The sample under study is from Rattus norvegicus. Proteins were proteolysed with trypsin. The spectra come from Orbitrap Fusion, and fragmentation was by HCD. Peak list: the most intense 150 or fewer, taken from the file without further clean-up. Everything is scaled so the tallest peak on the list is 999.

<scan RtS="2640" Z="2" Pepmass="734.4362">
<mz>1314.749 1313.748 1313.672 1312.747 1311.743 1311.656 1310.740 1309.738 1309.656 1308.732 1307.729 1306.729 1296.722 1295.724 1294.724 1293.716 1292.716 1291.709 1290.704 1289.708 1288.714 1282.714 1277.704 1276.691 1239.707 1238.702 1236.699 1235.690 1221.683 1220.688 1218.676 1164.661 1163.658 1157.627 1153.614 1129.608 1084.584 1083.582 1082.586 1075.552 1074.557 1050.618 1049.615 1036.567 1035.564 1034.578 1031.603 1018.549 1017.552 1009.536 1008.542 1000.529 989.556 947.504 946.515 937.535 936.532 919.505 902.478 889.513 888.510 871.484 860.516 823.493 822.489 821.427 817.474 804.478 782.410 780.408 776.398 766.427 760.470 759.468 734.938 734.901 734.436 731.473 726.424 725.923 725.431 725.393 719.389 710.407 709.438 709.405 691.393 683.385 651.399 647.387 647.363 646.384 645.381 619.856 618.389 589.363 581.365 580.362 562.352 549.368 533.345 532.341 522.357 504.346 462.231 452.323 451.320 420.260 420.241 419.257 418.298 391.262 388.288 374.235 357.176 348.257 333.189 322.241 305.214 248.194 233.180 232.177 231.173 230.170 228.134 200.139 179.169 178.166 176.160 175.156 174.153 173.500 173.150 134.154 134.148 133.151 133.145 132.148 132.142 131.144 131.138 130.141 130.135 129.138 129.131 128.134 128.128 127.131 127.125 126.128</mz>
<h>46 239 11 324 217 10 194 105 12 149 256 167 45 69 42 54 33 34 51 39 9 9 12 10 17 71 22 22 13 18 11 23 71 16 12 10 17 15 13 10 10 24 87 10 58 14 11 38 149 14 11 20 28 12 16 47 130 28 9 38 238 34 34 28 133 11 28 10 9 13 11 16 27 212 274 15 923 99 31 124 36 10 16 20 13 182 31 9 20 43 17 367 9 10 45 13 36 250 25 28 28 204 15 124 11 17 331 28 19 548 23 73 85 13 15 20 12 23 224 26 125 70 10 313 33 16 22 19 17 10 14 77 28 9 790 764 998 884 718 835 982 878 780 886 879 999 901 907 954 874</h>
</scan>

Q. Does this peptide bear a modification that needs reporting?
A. Yes. Modification list: a TMTpro tag on the N-terminus and a TMTpro tag on K7.

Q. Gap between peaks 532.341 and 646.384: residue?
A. Difference 114.043, in line with asparagine (N) (residue mass 114.043).

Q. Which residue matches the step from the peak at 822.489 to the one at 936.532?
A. The gap comes to 114.043. The residue that fits is asparagine (N), residue mass 114.043.

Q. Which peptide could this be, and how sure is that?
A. [+304.2071]-NLNLEEK[+304.2071]
P(correct): 99%

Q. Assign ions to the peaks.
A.
128.134	reporter
133.145	reporter
131.138	reporter
127.125	reporter
734.436	parent^2
127.131	reporter
128.128	reporter
129.138	reporter
132.148	reporter
129.131	reporter
130.141	reporter
126.128	reporter
131.144	reporter
134.148	reporter
130.135	reporter
133.151	reporter
132.142	reporter
419.257	b1
646.384	b3
451.320	y1
734.938	parent^2 M+1
580.362	y2
888.510	b5
305.214	intact tag
759.468	b4
532.341	b2
709.405	y3
1017.552	b6
822.489	y4
936.532	y5
504.346	a2
725.923	parent-NH3^2
731.473	a4
1049.615	y6
391.262	a1
937.535	y5 M+1
618.389	a3
647.387	b3 M+1
889.513	b5 M+1
1018.549	b6 M+1
725.431	parent-H2O^2
581.365	y2 M+1
871.484	b5-NH3
860.516	a5
228.134	int(LN)
691.393	y3-H2O
726.424	parent-NH3^2 M+1
420.260	b1 M+1
533.345	b2 M+1
823.493	y4 M+1
989.556	a6
919.505	y5-NH3
760.470	b4 M+1
562.352	y2-H2O
1050.618	y6 M+1
710.407	y3 M+1
1000.529	b6-NH3
452.323	y1 M+1
200.139	int(LN-CO)
357.176	int(NLE)
1031.603	y6-H2O
804.478	y4-H2O
134.154	reporter